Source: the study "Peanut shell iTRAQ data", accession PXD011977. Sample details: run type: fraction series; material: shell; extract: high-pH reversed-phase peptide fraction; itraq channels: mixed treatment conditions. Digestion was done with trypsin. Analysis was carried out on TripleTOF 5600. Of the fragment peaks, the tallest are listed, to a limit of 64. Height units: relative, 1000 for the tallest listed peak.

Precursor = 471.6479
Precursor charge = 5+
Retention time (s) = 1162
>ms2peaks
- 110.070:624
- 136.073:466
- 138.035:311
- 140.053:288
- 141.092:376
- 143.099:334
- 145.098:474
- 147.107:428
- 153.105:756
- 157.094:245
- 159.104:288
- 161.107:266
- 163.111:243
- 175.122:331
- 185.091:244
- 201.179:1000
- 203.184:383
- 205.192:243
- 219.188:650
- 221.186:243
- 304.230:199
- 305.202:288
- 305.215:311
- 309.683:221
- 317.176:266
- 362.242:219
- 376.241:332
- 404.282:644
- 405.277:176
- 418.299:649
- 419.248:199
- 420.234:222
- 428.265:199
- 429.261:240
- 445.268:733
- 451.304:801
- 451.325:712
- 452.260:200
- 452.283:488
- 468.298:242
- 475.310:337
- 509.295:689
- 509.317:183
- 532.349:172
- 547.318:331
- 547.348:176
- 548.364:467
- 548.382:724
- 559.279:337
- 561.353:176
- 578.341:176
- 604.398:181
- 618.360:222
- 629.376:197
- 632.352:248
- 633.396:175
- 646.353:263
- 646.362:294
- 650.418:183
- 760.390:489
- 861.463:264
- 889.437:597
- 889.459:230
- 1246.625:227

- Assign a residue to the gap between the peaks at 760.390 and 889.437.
  The peaks are 129.047 apart, matching glutamate (E) with residue mass 129.043.

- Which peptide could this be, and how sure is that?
    [+304.2054]-FGHNEIDEPSFTQPK[+304.2054] (99%)

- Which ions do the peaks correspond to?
  - immonium H, 110.070
- y1, 451.325
- b1, 452.283
- b2, 509.295
- y2, 548.364
- b7++, 559.279
- a3, 618.360
- b3, 646.362
- b4, 760.390
- b5, 889.437
- b8, 1246.625

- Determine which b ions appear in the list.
  b1, b2, b3, b4, b5, b7 and b8.